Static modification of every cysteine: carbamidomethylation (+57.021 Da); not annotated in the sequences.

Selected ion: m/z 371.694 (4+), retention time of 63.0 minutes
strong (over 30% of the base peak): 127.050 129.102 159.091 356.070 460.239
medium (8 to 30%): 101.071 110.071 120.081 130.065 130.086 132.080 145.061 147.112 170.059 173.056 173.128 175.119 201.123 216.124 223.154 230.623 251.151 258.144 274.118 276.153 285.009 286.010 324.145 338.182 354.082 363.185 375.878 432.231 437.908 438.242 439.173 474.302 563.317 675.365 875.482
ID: GDWHISLSKPSEK, probability 99%
Modifications: none
Molecular formula: C66H102N18O21
Calculated mass: 1482.7467 Da
Cleavages seen: 8 of 12
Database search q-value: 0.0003
Fragment matches: 129.10 = y1-H2O; 460.24 = y4; 159.09 = Imm-W; 110.07 = Imm-H; 145.06 = a2; 324.15 = int(WH); 230.62 = y4^2+; 173.06 = b2; 147.11 = y1; 173.13 = int(IS-CO); 375.88 = y10^3+; 223.15 = int(HI-CO); 675.37 = y6; 130.09 = y1-NH3; 438.24 = y8^2+; 130.07 = y2-NH3^2+; 875.48 = y8; 363.19 = y3; 251.15 = int(HI); 563.32 = y10^2+; 439.17 = int(DWH); 201.12 = int(IS); 258.14 = y2-H2O; 338.18 = y6^2+; 276.15 = y2; 437.91 = y11^3+

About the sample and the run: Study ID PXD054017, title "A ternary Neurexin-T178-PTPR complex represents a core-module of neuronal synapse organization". The study's record names Mus musculus and Rattus norvegicus. Brain or neuron membrane fractions solubilized in CL-91, affinity-purified, run briefly on SDS-PAGE, lanes cut in two sections, in-gel trypsin digest; nanoLC C18, acetic acid/acetonitrile gradient, Orbitrap Elite (CID top10) or Q Exactive HF-X (HCD top25), positive mode. Protease: trypsin. Tandem mass spectra were obtained by HCD.